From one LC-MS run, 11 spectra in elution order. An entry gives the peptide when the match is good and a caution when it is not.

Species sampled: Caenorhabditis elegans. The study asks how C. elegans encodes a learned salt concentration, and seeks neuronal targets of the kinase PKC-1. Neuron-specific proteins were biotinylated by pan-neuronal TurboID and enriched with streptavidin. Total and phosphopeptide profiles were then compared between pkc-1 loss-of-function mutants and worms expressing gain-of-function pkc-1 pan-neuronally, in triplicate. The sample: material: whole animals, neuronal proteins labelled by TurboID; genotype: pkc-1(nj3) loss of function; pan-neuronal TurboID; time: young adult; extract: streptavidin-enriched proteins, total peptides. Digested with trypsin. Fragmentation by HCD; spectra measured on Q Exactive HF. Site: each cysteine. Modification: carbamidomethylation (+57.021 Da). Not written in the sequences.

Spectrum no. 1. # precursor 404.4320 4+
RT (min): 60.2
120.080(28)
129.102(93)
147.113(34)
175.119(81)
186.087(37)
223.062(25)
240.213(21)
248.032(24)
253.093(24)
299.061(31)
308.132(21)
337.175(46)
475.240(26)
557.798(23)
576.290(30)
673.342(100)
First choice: SMHDTANANPTHYR (very likely)
Intensity explained: 53%
From protein: Phosphoethanolamine N-methyltransferase 1 (pmt-1, Q23552)
Measured neutral mass: 1613.699 Da
Residues whose order the peaks leave open: S1-N9, H12-Y13
Assignments:
y1 175.119
internal AN 186.087
internal HD 253.093
y5++ 337.175
y3 475.240
y4 576.290
y5 673.342

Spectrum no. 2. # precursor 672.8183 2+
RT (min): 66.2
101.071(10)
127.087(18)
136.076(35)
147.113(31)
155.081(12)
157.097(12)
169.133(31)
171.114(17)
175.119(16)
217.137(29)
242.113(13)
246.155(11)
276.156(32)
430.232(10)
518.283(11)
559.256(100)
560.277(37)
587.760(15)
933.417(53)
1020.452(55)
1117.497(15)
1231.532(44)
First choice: IGGPSGNDELEEK (near certain)
Intensity explained: 69%
From protein: Probable phosphoserine aminotransferase (F26H9.5, P91856)
Measured neutral mass: 1343.622 Da
Residues whose order the peaks leave open: G6-E9, L10-E11
Assignments:
internal GP-CO 127.087
y1 147.113
internal GP 155.081
b2 171.114
internal GPS 242.113
y2 276.156
y4 518.283
y10++ 559.256
y11++ 587.760
y8 933.417
y9 1020.452
y10 1117.497
y12 1231.532

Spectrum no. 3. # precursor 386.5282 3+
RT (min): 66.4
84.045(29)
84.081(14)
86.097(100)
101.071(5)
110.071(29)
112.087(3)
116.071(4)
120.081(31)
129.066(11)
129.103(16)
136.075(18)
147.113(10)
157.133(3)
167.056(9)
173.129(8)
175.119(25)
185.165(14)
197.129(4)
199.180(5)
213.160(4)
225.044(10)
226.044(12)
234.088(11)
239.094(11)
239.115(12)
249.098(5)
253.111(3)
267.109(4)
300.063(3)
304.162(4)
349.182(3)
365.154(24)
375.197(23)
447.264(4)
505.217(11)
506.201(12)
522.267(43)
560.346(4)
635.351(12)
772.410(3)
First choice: QQEHIFAER (near certain)
Intensity explained: 64%
From protein: cGMP-dependent protein kinase egl-4 (egl-4, O76360)
Measured neutral mass: 1156.563 Da
Residues whose order the peaks leave open: Q1-E3
Assignments:
immonium E-H2O 84.045
immonium L/I 86.097
a1 101.071
immonium H 110.071
immonium R-NH3 112.087
immonium F 120.081
y1 175.119
b2-H2O 239.115
internal EH-H2O 249.098
b4-H2O++ 253.111
internal EH 267.109
y2 304.162
y3 375.197
b4-H2O 505.217
b4-NH3 506.201
y4 522.267
y5 635.351
y6 772.410

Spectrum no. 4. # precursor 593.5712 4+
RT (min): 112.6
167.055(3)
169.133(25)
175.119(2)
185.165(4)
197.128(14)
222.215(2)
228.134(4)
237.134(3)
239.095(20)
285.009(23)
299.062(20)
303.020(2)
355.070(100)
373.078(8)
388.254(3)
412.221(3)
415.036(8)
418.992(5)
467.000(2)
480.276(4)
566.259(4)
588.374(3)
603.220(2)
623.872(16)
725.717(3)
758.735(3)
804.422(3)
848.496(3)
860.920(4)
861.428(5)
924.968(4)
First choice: PVINVKDDEDFRNQLSLAGLK (very likely)
Intensity explained: 26%
From protein: Thioredoxin-like protein (txl-1, G5EES9)
Measured neutral mass: 2370.256 Da
Residues whose order the peaks leave open: I3-V5, D7-D10, F11-L15, S16-L17, A18-K21
Assignments:
a2 169.133
b2 197.128
y4 388.254
y6 588.374
y11++ 623.872
y19+++ 725.717
y20+++ 758.735
y15++ 860.920
y15++ 13C 861.428
y16++ 924.968

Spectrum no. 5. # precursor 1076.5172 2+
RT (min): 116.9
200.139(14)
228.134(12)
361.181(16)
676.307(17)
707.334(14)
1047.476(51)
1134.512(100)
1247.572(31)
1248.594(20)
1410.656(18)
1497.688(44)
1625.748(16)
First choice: QVDLAQSYISGGGSIWEGER (very likely)
Intensity explained: 82%
From protein: Kinesin-like protein unc-104 (unc-104, P23678)
Measured neutral mass: 2151.020 Da
Residues whose order the peaks leave open: Q1-V2, D3-A5, Y8-I9, G11-I15, W16-E17, G18-R20
Assignments:
a2 200.139
b2 228.134
y3 361.181
y5 676.307
y10 1047.476
y11 1134.512
y13 1410.656
y14 1497.688
y15 1625.748

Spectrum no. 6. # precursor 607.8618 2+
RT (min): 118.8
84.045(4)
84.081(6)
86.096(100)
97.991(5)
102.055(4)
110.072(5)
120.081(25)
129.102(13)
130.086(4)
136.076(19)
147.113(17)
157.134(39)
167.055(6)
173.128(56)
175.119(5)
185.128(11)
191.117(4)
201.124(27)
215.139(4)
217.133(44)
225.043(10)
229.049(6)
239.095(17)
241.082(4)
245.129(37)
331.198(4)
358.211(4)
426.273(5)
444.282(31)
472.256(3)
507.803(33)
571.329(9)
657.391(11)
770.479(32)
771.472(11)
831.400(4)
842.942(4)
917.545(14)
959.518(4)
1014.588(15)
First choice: SLPFLNVPTVK (near certain)
Intensity explained: 70%
From protein: Microtubule-associated protein homolog maph-1.1 (maph-1.1, P91859)
Measured neutral mass: 1213.709 Da
Residues whose order the peaks leave open: S1-L2, N6-V7, P8-V10
Assignments:
immonium K-NH3 84.081
immonium L/I 86.096
immonium F 120.081
y1-H2O 129.102
y1-NH3 130.086
y1 147.113
a2 173.128
b2 201.124
internal PF-CO 217.133
internal PF 245.129
internal LPF 358.211
y4-H2O 426.273
y4 444.282
internal PFLN 472.256
y9++ 507.803
y6 657.391
y7 770.479
y8 917.545

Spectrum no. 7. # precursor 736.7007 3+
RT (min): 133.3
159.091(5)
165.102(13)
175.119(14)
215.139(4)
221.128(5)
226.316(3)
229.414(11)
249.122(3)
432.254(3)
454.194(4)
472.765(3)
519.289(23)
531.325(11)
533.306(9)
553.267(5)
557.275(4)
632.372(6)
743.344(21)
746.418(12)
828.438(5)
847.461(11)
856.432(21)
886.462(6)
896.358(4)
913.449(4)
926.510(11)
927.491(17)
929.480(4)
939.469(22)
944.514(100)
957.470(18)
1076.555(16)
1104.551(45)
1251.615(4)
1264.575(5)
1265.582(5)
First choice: DDRLGWLTFCPTNLGSTVR (near certain)
Intensity explained: 84%
Measured neutral mass: 2207.080 Da
Residues whose order the peaks leave open: D1-G5, G15-V18
Assignments:
immonium W 159.091
y1 175.119
internal LT 215.139
internal TF-CO 221.128
internal TF 249.122
y9++ 472.765
y5 519.289
b5 557.275
y6 632.372
b6 743.344
y7 746.418
a7 828.438
y8 847.461
b7 856.432
y9-H2O 926.510
y9-NH3 927.491
a8 929.480
b8-H2O 939.469
y9 944.514
b8 957.470
a9 1076.555
b9 1104.551
y11 1251.615
b10 1264.575
b10 13C 1265.582

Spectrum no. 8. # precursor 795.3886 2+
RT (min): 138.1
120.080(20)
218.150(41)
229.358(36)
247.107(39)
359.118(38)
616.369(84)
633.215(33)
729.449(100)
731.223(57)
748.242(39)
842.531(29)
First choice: [Gln->pyro-Glu]-QYDNEDIIADLVAK (very likely)
Intensity explained: 89%
From protein: T-complex protein 1 subunit theta (cct-8, Q9N358)
Measured neutral mass: 1588.763 Da
Residues whose order the peaks leave open: Q1-E5, A9-V12, A13-K14
Assignments:
y2 218.150
a2 247.107
internal DNE 359.118
y6 616.369
b5 633.215
y7 729.449
b6-NH3 731.223
b6 748.242
y8 842.531

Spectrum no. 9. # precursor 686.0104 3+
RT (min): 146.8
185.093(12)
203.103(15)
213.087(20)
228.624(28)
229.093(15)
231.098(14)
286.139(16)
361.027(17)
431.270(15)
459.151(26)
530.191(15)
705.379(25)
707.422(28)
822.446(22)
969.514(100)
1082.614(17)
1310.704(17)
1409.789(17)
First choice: ETMDAVVNNIFDLYAGKR (very likely)
Intensity explained: 82%
From protein: T-complex protein 1 subunit theta (cct-8, Q9N358)
Measured neutral mass: 2055.009 Da
Residues whose order the peaks leave open: E1-T2, M3-V6, L13-Y14, A15-R18
Assignments:
a2 203.103
b2-H2O 213.087
internal NN 229.093
b2 231.098
internal DAV 286.139
y4 431.270
b4-H2O 459.151
b5-H2O 530.191
y12++ 705.379
y6 707.422
y7 822.446
y8 969.514
y9 1082.614
y11 1310.704

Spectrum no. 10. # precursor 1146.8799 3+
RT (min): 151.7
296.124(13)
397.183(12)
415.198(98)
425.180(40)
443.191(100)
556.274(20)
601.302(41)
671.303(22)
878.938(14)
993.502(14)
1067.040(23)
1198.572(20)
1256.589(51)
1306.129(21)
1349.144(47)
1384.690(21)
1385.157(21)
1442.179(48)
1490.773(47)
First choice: [Gln->pyro-Glu]-QPSFLDASVDTYFIDEHPELFQFKPSQNR (very likely)
Intensity explained: 73%
From protein: Pyruvate carboxylase 1 (pyc-1, O17732)
Measured neutral mass: 3437.618 Da
Residues whose order the peaks leave open: Q1-S3, S8-D15, E16-H17, P18-K24, P25-R29
Assignments:
b3 296.124
a4 415.198
b4-H2O 425.180
b4 443.191
b5 556.274
y5 601.302
b6 671.303
y14++ 878.938
y22++ 1349.144
y24++ 1442.179
y12 1490.773

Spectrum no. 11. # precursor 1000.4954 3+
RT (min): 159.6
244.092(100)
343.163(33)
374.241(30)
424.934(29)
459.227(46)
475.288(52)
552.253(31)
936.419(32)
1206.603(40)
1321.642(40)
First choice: ENVVGVFLPVFDAYQDGPDAYDLTGLGK (toss-up)
Measured neutral mass: 2998.464 Da
Assignments:
b2 244.092
b3 343.163
y4 374.241
internal PVFD 459.227
y5 475.288
y12 1206.603
y13 1321.642